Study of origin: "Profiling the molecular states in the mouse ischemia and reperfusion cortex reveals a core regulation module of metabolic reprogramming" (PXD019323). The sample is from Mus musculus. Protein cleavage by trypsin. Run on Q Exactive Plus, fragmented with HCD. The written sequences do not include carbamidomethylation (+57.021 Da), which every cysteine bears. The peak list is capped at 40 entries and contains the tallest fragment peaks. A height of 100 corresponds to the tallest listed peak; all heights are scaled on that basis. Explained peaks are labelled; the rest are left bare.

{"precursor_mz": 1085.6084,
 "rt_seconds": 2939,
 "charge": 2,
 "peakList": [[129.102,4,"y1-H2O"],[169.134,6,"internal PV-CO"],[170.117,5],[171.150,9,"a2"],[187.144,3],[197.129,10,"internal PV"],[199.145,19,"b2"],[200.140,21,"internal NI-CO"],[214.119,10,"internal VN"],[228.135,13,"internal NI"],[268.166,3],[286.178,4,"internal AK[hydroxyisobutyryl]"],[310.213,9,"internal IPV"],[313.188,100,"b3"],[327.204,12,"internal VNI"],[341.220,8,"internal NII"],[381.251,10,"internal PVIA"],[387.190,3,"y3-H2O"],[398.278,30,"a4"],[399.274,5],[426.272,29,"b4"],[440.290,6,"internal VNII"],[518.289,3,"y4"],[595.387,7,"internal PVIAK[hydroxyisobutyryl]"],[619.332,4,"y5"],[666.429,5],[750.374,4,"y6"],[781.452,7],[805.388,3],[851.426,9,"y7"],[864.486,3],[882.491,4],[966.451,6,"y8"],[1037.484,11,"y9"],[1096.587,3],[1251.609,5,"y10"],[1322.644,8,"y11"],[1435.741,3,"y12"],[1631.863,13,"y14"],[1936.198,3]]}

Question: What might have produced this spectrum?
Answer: VVNIIPVIAK[hydroxyisobutyryl]ADTMTLEEK - fairly confident

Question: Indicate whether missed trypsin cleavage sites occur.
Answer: It has none.

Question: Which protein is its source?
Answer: Neuronal-specific septin-3 (Septin3, Q9Z1S5), residues 199 to 217.

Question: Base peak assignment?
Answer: That's b3 at m/z 313.188, in other words the first 3 residues (VVN), charge 1+.

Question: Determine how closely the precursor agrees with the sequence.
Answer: Calculated m/z 1085.6056 implies an error of +2.6 ppm.